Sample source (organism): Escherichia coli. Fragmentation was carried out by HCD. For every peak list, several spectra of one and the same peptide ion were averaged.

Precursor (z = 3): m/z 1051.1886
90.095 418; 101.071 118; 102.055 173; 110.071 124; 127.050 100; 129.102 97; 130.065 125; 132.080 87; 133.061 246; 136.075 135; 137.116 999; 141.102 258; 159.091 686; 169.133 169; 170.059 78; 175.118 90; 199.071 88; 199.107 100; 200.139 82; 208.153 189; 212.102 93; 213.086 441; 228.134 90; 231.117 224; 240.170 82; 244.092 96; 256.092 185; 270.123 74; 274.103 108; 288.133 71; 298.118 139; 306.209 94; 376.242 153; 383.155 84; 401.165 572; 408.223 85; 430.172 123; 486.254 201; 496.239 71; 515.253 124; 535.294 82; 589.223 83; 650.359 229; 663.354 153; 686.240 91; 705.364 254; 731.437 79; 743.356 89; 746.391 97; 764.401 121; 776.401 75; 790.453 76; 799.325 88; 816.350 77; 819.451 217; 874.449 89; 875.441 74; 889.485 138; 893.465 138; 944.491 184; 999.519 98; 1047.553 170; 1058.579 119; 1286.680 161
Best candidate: GSEWENLSAPAK(+8)TEQTQPAAPAK(+8)PTSDIPN
Estimated confidence: 60%
Close rivals: another sequence or form (confidence 40%)
Matched peaks: imm(Q) at 101.071, imm(E) at 102.055, b2-H2O at 127.050, y1 at 133.061, imm(W) at 159.091, y2-H2O at 212.102, y2-NH3 at 213.086, b3-H2O at 256.092, b3 at 274.103, int(APAK(+8)) at 376.242, int(PTSD) at 401.165, int(PAAPA) at 408.223, int(WEN) at 430.172, int(PAK(+8)TE) at 535.294, b5 at 589.223, int(PAK(+8)TEQ) at 663.354, b6-NH3 at 686.240, y7 at 743.356, b7-NH3 at 799.325, b7 at 816.350, y10 at 1047.553, y13 at 1286.680